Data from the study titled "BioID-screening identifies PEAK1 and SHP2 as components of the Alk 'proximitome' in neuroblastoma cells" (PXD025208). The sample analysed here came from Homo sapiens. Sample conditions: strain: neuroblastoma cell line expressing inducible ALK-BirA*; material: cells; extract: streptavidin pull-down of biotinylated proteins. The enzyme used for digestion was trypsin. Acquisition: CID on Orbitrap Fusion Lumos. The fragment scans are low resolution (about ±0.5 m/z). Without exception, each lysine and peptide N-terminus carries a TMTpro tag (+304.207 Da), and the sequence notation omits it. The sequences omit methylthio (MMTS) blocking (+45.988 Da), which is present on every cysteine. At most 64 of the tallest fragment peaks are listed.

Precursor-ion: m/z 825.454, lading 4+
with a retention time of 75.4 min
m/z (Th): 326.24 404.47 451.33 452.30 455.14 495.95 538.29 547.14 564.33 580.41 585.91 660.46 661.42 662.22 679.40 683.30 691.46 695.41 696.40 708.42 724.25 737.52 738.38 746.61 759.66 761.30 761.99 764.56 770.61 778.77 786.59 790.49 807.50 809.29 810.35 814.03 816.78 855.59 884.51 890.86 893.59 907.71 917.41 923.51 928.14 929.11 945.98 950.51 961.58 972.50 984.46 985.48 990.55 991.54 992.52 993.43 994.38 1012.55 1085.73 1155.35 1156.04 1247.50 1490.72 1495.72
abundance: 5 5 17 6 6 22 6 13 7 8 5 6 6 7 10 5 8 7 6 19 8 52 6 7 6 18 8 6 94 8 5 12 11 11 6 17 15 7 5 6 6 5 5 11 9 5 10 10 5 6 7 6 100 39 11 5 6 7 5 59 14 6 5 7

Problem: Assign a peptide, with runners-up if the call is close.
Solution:
1. GDVDVSLPEVEGEM[Oxidation]KVPDVDIK (confidence 0.99)

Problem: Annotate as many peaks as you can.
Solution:
451.33	y(1)
564.33	y(2)
679.40	y(3)
893.59	y(5)
928.14	y(11)^2+
770.61	y(15)^3+
691.46	b(4)
790.49	b(5)
661.42	y(3)-18
495.95	y(6)^2+ or b(7)^2+
990.55	y(6) or b(7)
1155.35	y(15)^2+ or b(16)^2+
452.30	y(1) M+1

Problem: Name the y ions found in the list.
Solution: y1, y2, y3, y5, y11 and y15.

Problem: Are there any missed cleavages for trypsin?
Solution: 1, namely after K15.

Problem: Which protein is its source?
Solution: Neuroblast differentiation-associated protein AHNAK (AHNAK, Q09666), residues 1339 to 1360.

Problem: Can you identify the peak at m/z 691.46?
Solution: m/z 691.46 corresponds to b(4), i.e. the first 4 residues (GDVD), charge 1+.